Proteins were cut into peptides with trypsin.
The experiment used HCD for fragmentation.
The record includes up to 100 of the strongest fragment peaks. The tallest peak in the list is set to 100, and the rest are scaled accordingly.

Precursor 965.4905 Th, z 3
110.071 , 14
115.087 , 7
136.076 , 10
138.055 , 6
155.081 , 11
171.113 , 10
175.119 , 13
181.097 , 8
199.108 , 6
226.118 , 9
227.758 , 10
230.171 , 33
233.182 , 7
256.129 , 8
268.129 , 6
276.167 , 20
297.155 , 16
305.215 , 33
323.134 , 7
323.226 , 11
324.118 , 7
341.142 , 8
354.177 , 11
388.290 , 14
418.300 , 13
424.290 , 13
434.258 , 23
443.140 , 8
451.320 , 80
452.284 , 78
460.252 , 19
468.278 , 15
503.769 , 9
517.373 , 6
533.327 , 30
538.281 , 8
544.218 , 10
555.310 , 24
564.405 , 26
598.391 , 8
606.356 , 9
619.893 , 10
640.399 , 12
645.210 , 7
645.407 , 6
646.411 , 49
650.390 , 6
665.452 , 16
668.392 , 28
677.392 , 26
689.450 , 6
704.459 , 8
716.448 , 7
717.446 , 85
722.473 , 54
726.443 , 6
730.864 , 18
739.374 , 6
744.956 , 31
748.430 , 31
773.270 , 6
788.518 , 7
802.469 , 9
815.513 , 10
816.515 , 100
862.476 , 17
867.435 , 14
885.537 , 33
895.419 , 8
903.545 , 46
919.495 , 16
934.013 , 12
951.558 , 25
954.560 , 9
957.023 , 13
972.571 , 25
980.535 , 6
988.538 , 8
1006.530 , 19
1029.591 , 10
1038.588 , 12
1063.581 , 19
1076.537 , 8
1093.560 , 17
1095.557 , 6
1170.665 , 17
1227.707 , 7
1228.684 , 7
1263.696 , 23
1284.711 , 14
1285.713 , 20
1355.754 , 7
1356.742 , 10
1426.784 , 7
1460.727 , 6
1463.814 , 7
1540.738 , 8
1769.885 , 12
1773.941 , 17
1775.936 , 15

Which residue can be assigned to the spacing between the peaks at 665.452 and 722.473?
The step is 57.021; glycine (G) has residue mass 57.021 and matches it.

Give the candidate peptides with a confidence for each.
[TMTpro]-FPGAANGSSC[Carbamidomethyl]GSAAAGGPTSYGTLK[TMTpro], probability 0.99

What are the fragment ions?
y1: 451.320
b1: 452.284
y4: 722.473
y5: 885.537
cleaved tag: 305.215
b5: 748.430
b4: 677.392
y2: 564.405
y6: 972.571
y10 M+1: 1285.713
b8: 1006.530
b9: 1093.560
b6: 862.476
y8: 1170.665
internal PGAA: 297.155
y3: 665.452
b7: 919.495
y10: 1284.711
a1: 424.290
immonium Y: 136.076
internal PGA: 226.118
y6-H2O: 954.560
b3: 606.356
internal GPT: 256.129
b9-NH3: 1076.537
y4-H2O: 704.459
y11: 1355.754
y12: 1426.784

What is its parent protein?
mRNA decay activator protein ZFP36L2 (ZFP36L2, P47974), residues 78 to 102.

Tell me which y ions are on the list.
y1, y2, y3, y4, y5, y6, y8, y10, y11 and y12.